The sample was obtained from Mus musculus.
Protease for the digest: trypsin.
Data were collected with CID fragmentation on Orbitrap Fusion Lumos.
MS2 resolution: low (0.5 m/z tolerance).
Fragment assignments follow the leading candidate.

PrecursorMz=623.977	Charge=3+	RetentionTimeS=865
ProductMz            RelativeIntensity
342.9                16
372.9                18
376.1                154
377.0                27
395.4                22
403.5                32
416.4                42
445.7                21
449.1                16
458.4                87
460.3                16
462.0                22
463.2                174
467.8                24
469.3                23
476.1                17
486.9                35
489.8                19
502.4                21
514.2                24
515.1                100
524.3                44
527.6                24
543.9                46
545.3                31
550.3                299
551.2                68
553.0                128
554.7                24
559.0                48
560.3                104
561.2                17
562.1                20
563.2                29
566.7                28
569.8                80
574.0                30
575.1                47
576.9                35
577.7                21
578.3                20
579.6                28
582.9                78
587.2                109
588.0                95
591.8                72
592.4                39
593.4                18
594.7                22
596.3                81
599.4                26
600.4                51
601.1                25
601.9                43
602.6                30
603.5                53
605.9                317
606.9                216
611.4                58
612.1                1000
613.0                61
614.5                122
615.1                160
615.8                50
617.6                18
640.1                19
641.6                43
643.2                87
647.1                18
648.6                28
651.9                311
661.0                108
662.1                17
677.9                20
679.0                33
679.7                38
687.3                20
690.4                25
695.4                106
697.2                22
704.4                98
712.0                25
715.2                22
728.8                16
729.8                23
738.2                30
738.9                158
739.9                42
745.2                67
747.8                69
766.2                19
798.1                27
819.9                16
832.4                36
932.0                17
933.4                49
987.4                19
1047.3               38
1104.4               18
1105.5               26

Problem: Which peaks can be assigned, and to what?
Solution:
y1 376.1
y2 463.2
y3 550.3
b5 745.2
b6 832.4
b7 933.4
b8 1047.3
b9(2+) 553.0
b10(2+) 596.3
b11(2+) 661.0
b12(2+) 704.4
b7-H2O(2+) 458.4
b8-H2O(2+) 515.1
b10-H2O(2+) 587.2
b11-H2O(2+) 651.9
b12-H2O(2+) 695.4
b13-H2O(2+) 738.9
y1 13C 377.0
y3 13C 551.2

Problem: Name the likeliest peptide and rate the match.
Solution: [TMT6plex]-EQSGNSTNGSESSK[TMT6plex]
Match confidence: 99%

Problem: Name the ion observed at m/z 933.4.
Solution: m/z 933.4 = b7; the first 7 residues (EQSGNST), charge 1+.

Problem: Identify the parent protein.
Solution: Trans-acting transcription factor 1 (Sp1, G3X8Q0), residues 124 to 137.

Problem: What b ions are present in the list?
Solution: b5, b6, b7, b8, b9, b10, b11 and b12.

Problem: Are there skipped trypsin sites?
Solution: Count: 0.